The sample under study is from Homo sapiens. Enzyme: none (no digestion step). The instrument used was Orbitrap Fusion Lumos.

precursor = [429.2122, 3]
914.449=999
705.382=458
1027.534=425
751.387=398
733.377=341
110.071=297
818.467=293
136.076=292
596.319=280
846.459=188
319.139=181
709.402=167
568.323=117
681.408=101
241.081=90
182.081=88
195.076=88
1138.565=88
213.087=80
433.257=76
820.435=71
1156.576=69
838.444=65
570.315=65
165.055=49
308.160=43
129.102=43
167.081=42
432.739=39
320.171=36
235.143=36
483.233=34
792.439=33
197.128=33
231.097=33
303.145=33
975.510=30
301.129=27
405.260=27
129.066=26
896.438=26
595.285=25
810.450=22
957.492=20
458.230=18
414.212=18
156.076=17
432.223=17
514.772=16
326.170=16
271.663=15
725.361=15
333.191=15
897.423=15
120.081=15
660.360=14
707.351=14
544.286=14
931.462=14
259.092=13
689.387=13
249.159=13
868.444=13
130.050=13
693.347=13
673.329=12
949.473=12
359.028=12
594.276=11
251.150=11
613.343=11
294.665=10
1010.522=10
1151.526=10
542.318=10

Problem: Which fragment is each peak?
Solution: 110.071 -> imm. H | 136.076 -> imm. Y | 182.081 -> y1 | 231.097 -> a2 | 241.081 -> b2-H2O | 251.150 -> int. IH | 259.092 -> b2 | 301.129 -> y2-H2O | 319.139 -> y2 | 320.171 -> int. YR | 414.212 -> y3-H2O | 432.223 -> y3 | 433.257 -> int. IYR | 483.233 -> int. YRY | 570.315 -> int. RYIH | 595.285 -> y4 | 596.319 -> int. IYRY | 673.329 -> b5-H2O | 751.387 -> y5 | 897.423 -> y6-NH3 | 914.449 -> y6 | 949.473 -> b7-H2O | 1027.534 -> y7 | 1138.565 -> y8-H2O | 1156.576 -> y8

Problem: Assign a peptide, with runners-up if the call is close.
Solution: EEIYRYIHY
P(correct): 99%

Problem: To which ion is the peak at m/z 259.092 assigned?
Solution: The ion at m/z 259.092 is b2, corresponding to the first 2 residues (EE), charge 1+.

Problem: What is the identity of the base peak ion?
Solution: The annotation at m/z 914.449 is y6, which stands for the last 6 residues (YRYIHY), charge 1+.